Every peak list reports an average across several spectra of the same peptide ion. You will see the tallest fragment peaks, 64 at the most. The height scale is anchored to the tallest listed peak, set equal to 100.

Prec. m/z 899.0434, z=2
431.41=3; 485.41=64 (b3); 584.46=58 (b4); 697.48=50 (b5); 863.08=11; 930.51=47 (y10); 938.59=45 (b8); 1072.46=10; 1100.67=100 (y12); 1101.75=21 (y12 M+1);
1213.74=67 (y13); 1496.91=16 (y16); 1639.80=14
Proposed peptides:
1. [TMT6plex]-ALAVLGLAAAESAAALR (prob. 0.90)
Formula: C77[13C]4H142N21[15N]O23; Bond coverage: 6 of 16

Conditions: Organism(s): Zea mays. Ion dissociation was performed by CID. MS2 resolution: low (0.5 m/z tolerance).